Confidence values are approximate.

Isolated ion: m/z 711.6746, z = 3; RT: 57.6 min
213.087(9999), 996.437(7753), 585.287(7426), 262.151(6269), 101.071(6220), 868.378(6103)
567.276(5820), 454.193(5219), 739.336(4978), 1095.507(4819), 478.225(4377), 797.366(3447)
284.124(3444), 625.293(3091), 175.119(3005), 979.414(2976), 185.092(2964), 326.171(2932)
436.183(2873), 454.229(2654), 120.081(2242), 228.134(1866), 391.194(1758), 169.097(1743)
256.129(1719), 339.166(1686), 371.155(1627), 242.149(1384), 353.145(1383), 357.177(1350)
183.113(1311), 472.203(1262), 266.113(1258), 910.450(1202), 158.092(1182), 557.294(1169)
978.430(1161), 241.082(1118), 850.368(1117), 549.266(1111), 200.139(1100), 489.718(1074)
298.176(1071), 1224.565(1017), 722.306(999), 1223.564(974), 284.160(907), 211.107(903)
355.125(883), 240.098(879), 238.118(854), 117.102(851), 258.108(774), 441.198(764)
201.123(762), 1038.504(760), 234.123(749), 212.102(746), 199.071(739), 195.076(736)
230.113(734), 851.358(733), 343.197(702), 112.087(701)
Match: DPASTLPDIQVQENFSESR
How sure: near certain
Modifications: none
Formula: C90H141N25O35
Calculated monoisotopic mass: 2132.0022 Da
Precursor error: -0.1 ppm
Matched intensity: 88%
Cleavages seen: 16 of 18
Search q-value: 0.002
Protein match: Protein AMBP (Ambp, Q07456)
Protein positions: 20-38
Protein's organism: Mus musculus
Peptide ends: one end was not made by the enzyme
Residues whose order the peaks leave open: D1-P2, P7-D8
Fragment ions:
213.087(9999) = b2, 996.437(7753) = y8, 585.287(7426) = b6, 262.151(6269) = y2, 101.071(6220) = imm Q, 868.378(6103) = y7
567.276(5820) = b6-H2O, 454.193(5219) = b5-H2O, 739.336(4978) = y6, 1095.507(4819) = y9, 478.225(4377) = y4, 797.366(3447) = b8
284.124(3444) = b3, 625.293(3091) = y5, 175.119(3005) = y1, 979.414(2976) = y8-NH3, 185.092(2964) = a2, 326.171(2932) = int(LPD)
436.183(2873) = ?, 454.229(2654) = int(PDIQ), 120.081(2242) = imm F, 228.134(1866) = int(QV), 391.194(1758) = y3, 169.097(1743) = int(PA)
256.129(1719) = a3, 339.166(1686) = ?, 371.155(1627) = b4, 242.149(1384) = int(IQ), 353.145(1383) = b4-H2O, 357.177(1350) = int(DIQ)
183.113(1311) = ?, 472.203(1262) = b5, 266.113(1258) = b3-H2O, 910.450(1202) = b9, 158.092(1182) = y1-NH3, 557.294(1169) = a6
978.430(1161) = y8-H2O, 241.082(1118) = ?, 850.368(1117) = y7-H2O, 549.266(1111) = ?, 200.139(1100) = int(QV-CO), 489.718(1074) = y8-H2O++
298.176(1071) = ?, 1224.565(1017) = y10 iso1, 722.306(999) = y6-NH3, 1223.564(974) = y10, 284.160(907) = ?, 211.107(903) = ?
355.125(883) = ?, 240.098(879) = int(QE-H2O), 238.118(854) = ?, 117.102(851) = ?, 258.108(774) = int(QE), 441.198(764) = ?
201.123(762) = ?, 1038.504(760) = b10, 234.123(749) = ?, 212.102(746) = ?, 199.071(739) = ?, 195.076(736) = b2-H2O
230.113(734) = int(QE-CO), 851.358(733) = y7-NH3, 343.197(702) = ?, 112.087(701) = imm R-NH3

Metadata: Origin (species): Mus musculus. Experimental condition: strain: CD1; material: plasma; extract: heparin-bound fraction; health: normal pancreas. Digestion: trypsin. The mass spectrometer was Q Exactive.